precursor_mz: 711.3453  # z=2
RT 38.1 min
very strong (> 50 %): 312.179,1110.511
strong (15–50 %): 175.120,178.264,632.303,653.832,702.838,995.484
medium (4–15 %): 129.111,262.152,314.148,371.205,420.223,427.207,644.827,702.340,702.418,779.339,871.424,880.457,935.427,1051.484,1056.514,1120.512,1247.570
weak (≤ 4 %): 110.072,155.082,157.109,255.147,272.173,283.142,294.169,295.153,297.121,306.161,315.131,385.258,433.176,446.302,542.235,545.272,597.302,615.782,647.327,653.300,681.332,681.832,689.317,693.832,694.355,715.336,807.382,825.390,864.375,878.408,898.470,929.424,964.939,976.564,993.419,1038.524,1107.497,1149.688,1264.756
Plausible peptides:
1) DVRPESPVN(deam)DHR - high, 98%
Modifications: deamidation on N9; Calculated mass: 1420.6695 Da; Intensity explained: 66%; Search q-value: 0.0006; Species: Rhizobium etli
Marked peaks: imm. H 110.072; y1-H2O 157.109; y1 175.120; y2-H2O 294.169; y2-NH3 295.153; y2 312.179; b3 371.205; y3 427.207; y4 542.235; b5 597.302; b11-NH3++ 615.782; y11-H2O++ 644.827; y11++ 653.832; prec-H2O++ 702.340; prec-NH3++ 702.838; y7-H2O 807.382; y7 825.390; b8 880.457; b9 995.484; y9 1051.484; b10 1110.511; b11 1247.570

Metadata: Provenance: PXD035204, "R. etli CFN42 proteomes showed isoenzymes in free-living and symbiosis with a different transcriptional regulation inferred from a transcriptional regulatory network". The biological source of the sample is Rhizobium etli CFN 42. Comparative proteomics of Rhizobium etli CFN42 grown free-living for 6 h in ammonium-succinate minimal medium versus bacteroids isolated from Phaseolus vulgaris nodules at 18 days post-inoculation. Protein profiles were used to identify condition-specific isoenzymes and to infer transcriptional regulatory networks for each state. Sample conditions: strain: CFN42; material: bacteroids from root nodules; setting: symbiosis with Phaseolus vulgaris; time: 18 days post-inoculation. The sample was digested using trypsin. Instrument = LTQ; fragmentation = HCD.